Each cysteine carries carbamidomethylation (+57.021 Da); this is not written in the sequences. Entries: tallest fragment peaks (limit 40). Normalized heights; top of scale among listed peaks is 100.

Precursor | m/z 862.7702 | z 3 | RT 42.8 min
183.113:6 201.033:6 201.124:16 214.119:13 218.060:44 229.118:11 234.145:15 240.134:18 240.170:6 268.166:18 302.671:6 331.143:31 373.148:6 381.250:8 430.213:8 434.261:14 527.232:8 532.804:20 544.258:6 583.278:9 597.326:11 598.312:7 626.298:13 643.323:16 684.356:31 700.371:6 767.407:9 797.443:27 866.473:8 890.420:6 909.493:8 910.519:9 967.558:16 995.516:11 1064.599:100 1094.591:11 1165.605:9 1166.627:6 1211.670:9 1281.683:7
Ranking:
1. GCIVNVSSVSGNNSFPGILSYSISK	0.99
Precursor error: +3.6 ppm
Matched intensity: 74%
Backbone bonds with an ion: 13 of 24
Species: Echinococcus multilocularis
Marked peaks:
234.15	y2
434.26	y4
597.33	y5
684.36	y6
797.44	y7
910.52	y8
1064.60	y10
532.80	y10²⁺
1211.67	y11
218.06	b2
331.14	b3
430.21	b4
544.26	b5
643.32	b6
1281.68	y12-NH3
527.23	b5-NH3
626.30	b6-NH3
183.11	internal LS-H2O
201.12	internal LS
214.12	internal VN
268.17	internal PGI
373.15	internal SGNN
381.25	internal PGIL

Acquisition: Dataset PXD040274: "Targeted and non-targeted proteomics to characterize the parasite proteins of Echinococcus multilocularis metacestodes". The sample comes from Echinococcus multilocularis. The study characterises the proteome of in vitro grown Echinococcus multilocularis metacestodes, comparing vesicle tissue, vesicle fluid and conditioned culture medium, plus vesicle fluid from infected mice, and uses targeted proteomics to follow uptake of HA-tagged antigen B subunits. Recorded for this sample: material: metacestode vesicle tissue; method: nanoLC C18, Q Exactive, data-dependent label-free. Digestion of the proteins employed trypsin. Acquired with HCD fragmentation.